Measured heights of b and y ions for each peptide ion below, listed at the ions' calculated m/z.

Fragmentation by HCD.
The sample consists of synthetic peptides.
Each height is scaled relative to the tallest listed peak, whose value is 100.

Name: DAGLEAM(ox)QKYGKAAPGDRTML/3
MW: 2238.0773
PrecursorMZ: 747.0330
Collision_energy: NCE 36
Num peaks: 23
132.102 2 y1
187.071 33 b2
244.093 75 b3
357.177 9 b4
395.200 17 y7^2
486.219 4 b5
520.291 18 y4
558.795 2 y11^2
635.318 4 y5
640.327 3 y12^2
692.340 13 y6
704.374 6 y13^2
768.404 4 y14^2
789.392 100 y7
841.921 4 y15^2
860.429 34 y8
877.440 10 y16^2
931.467 35 y9
941.961 9 y17^2
1027.014 4 y19^2
1059.562 5 y10
1116.583 22 y11
1279.646 18 y12

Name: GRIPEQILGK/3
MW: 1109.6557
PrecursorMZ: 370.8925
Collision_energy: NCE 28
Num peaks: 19
147.113 25 y1
159.113 1 y3^2
204.134 62 y2
212.637 3 b4^2
214.130 35 b2
215.655 2 y4^2
277.158 9 b5^2
317.218 60 y3
327.214 100 b3
341.188 6 b6^2
392.732 2 y7^2
397.730 2 b7^2
424.267 1 b4
430.302 32 y4
553.309 57 b5
558.361 11 y5
681.368 35 b6
687.404 3 y6
794.452 3 b7

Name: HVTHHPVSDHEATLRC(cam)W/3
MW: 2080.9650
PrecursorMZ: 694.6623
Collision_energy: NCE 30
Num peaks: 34
205.097 3 y1
237.135 86 b2
306.654 7 b5^2
338.182 22 b3
365.128 10 y2
404.714 9 b7^2
448.230 4 b8^2
475.241 20 b4
505.744 19 b9^2
521.229 8 y3
536.753 32 y8^2
574.273 30 b10^2
612.300 43 b5
634.313 9 y4
637.783 20 y10^2
638.794 46 b11^2
674.313 14 b12^2
687.317 3 y11^2
724.837 4 b13^2
735.361 19 y5
735.843 79 y12^2
804.373 50 y13^2
806.398 62 y6
808.421 13 b7
872.902 21 y14^2
923.426 100 y15^2
935.440 40 y7
972.960 27 y16^2
1010.480 21 b9
1072.499 24 y8
1187.526 4 y9
1274.558 14 y10
1276.582 4 b11
1470.679 30 y12

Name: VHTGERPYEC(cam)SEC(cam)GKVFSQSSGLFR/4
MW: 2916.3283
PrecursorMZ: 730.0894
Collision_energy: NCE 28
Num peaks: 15
175.119 8 y1
237.135 72 b2
338.182 8 b3
579.325 8 y5
630.614 5 b16^3
656.854 5 y12^2
666.357 22 y6
794.416 18 y7
803.325 6 b13^2
831.835 7 b14^2
860.725 21 y22^3
881.448 31 y8
894.408 100 y23^3
1028.516 47 y9
1127.584 17 y10

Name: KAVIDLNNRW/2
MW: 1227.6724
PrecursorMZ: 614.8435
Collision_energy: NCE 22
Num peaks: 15
200.139 22 b2
205.097 12 y1
299.208 35 b3
412.292 43 b4
475.241 8 y3
512.799 29 b9^2
515.277 8 y8^2
527.319 36 b5
589.284 22 y4
640.403 14 b6
702.368 54 y5
817.395 97 y6
930.479 100 y7
1029.548 84 y8
1100.585 91 y9

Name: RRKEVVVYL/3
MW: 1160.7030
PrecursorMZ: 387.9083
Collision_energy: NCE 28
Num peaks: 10
132.102 40 y1
285.677 3 b4^2
295.165 9 y2
335.211 6 b5^2
384.746 32 b6^2
434.280 100 b7^2
493.302 3 y4
515.811 76 b8^2
768.484 4 b6
867.552 4 b7

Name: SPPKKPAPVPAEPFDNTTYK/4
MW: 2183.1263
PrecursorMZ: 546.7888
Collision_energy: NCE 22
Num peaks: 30
147.113 2 y1
185.092 6 b2
310.176 1 y2
313.661 1 y5^2
333.871 4 b10^3
357.550 1 b11^3
371.174 2 y6^2
400.564 7 b12^3
411.224 2 y3
432.915 4 b13^3
444.709 1 y7^2
451.777 7 b9^2
481.938 1 b14^3
493.235 75 y8^2
500.303 1 b10^2
512.271 3 y4
520.280 2 b15^3
535.821 31 b11^2
558.295 1 b16^3
591.977 1 b17^3
600.343 100 b12^2
626.314 7 y5
648.869 9 b13^2
667.354 1 y18^3
722.403 3 b14^2
741.341 25 y6
779.917 2 b15^2
888.410 7 y7
902.546 2 b9
985.463 11 y8